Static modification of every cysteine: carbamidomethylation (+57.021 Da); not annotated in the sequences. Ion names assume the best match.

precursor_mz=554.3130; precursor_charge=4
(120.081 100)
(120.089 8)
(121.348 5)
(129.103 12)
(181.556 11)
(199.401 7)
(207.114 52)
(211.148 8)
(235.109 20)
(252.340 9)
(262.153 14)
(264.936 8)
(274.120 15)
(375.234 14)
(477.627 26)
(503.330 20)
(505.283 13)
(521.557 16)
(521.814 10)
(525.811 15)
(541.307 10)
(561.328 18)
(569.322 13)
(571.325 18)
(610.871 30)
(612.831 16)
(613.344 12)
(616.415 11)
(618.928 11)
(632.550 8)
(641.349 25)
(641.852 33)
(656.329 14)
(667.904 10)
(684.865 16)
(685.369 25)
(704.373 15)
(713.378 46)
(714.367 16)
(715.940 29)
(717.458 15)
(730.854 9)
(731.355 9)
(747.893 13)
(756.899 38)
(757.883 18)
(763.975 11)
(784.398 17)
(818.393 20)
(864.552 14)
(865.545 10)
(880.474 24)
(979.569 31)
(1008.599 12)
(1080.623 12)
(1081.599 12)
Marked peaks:
y7	880.47
y9^2+	561.33
y10^2+	610.87
y12^2+	715.94
y12^3+	477.63
b6	656.33
b7	784.40
b12^2+	667.90
F immonium	120.08
Top hit: DPKSVEQPIVLKEGFMIKR - highly likely
Modifications: none
Precursor mass error: -0.6 ppm
Backbone bonds with an ion: 5 of 18
Source protein: Ras GTPase-activating protein 3 (RASA3, Q14644)
Measured neutral mass: 2213.223 Da

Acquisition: This one is from Homo sapiens. Sample details: strain: HAP1; material: cells; genotype: ADO knockout, transfected with JUNB-FLAG plasmid; health: chronic myelogenous leukemia derived cell line; treatment: non-targeting control siRNA; dose: 25 nM siRNA; medium: IMDM; extract: JUNB-FLAG immunoprecipitation (Flag-Trap), Arg-C digest. The peptide ions were fragmented by HCD; the mass spectrometer was Orbitrap Eclipse.